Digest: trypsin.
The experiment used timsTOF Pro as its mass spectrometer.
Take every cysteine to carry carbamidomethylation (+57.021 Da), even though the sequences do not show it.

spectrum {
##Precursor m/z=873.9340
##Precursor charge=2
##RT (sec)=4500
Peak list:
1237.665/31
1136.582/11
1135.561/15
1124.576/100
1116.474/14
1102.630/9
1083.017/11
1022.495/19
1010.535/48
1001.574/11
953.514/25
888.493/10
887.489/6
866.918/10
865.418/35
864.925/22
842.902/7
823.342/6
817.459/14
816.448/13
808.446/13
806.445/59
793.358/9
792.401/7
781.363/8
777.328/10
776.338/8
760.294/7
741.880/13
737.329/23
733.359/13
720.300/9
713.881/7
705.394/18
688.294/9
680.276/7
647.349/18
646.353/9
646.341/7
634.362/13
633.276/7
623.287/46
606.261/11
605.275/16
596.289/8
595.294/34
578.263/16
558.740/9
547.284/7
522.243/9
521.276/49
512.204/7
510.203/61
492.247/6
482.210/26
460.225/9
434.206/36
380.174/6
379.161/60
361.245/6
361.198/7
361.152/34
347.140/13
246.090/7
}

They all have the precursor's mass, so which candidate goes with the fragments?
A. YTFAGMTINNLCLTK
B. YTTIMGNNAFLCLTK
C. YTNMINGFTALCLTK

Candidate C. Ion matches (b and y): 5 for A, 6 for B and 15 for C.

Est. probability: 0.99
Interpreted peaks:
y3 +LTK	361.245
y4 +C	521.276
y5 +L	634.362
y6 +A	705.394
y7 +T	806.445
y8 +F	953.514
y9 +G	1010.535
y10 +N	1124.576
y11 +I	1237.665
y13++ +NM	741.880
y14++ +T	792.401
b3 +YTN	379.161
b4 +M	510.203
b5 +I	623.287
b6 +N	737.329
y13-NH3++	733.359
b3-H2O	361.152
b5-H2O	605.275
b5-NH3	606.261
b6-NH3	720.300
b7-H2O	776.338
b7-NH3	777.328
a4	482.210
a5	595.294
parent-H2O++	864.925
parent-NH3++	865.418
int(NM)	246.090
int(TNM)	347.140
int(TNMI)	460.225